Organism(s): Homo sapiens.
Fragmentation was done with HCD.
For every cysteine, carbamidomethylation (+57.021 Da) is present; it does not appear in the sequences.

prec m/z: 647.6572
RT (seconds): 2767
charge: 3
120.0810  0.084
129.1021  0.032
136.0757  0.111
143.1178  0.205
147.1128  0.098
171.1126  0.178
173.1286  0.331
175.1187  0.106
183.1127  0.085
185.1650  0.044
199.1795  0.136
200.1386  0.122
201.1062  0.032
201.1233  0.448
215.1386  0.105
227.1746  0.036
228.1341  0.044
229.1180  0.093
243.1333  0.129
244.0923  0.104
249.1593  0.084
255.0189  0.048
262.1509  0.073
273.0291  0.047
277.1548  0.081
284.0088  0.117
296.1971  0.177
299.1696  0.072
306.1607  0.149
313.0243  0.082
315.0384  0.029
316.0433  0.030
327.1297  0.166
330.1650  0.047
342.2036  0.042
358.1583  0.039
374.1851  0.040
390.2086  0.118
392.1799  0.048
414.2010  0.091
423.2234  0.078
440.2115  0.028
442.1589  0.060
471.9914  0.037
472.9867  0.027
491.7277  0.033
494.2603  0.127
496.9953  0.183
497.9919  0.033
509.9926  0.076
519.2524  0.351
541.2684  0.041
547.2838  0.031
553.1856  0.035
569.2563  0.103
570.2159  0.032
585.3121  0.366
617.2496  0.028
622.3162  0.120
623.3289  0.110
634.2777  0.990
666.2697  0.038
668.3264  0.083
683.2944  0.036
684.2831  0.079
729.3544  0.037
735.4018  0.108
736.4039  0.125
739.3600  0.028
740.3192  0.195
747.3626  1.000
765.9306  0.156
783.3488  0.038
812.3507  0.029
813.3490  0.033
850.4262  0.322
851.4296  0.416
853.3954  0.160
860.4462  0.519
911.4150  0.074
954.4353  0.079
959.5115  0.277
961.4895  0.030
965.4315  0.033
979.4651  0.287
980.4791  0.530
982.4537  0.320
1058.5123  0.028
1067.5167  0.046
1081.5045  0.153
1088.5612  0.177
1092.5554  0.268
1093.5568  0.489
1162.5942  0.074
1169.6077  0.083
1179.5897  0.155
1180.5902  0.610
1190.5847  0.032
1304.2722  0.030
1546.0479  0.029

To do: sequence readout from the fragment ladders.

The neutral mass is 1939.950 Da for the 3+ precursor at m/z 647.6572.

In the y series, reading runs from the C-terminus and begins at water plus a proton (19.018):
y1 175.1187: +156.1009 = R
y2 262.1509: +87.0322 = S
y3 390.2086: +128.0577 = Q
y4 519.2524: +129.0438 = E
y5 634.2777: +115.0253 = D
y6 747.3626: +113.0849 = L/I
y7 860.4462: +113.0836 = L/I
y8 959.5115: +99.0653 = V
y9 1088.5612: +129.0497 = E
Subtract the last y ion from the whole peptide (MH+): 852.40 = a gap (residues unknown)

The b ladder begins at 1.007 (a proton) and is read from the N-terminus:
b2 171.1126: +170.1053 = maybe A + V, or G + L/I; order not shown
b3 299.1696: +128.0570 = Q
b4 414.2010: +115.0314 = D
b 740.3192: +326.1182 = tentatively Y + Y
b 982.4537: +242.1345 = maybe E + L/I, or K + N; order not shown
b 1081.5045: +99.0508 = V

b 740.3192 plus y 1088.5612 differs from the neutral mass plus two protons by 113.08 = L/I

So far the sequence reads (170.1053 Da)QD(326.1182 Da)LEVLLDEQSR, with masses in place of the unread parts. L stands for leucine or isoleucine, which have the same mass.

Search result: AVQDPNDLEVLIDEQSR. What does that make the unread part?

170.1053: AV, 170.106 by calculation
326.1182: PND, 326.123 by calculation
Its calculated mass is 1939.949 Da, and the precursor gives 1939.950.

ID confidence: very high
Interpreted peaks: 747.3626 = y6, 634.2777 = y5, 860.4462 = y7, 519.2524 = y4, 982.4537 = b9, 959.5115 = y8, 143.1178 = a2, 740.3192 = b7, 171.1126 = b2, 1088.5612 = y9, 327.1297 = int. DPN, 1081.5045 = b10, 390.2086 = y3, 175.1187 = y1, 569.2563 = int. PNDLE, 414.2010 = b4, 668.3264 = int. PNDLEV, 262.1509 = y2, 299.1696 = b3, 442.1589 = int. DPND, 342.2036 = int. LEV, 374.1851 = y6^2, 358.1583 = int. DLE, 729.3544 = y6-18, 617.2496 = y5-17, 440.2115 = int. VQDP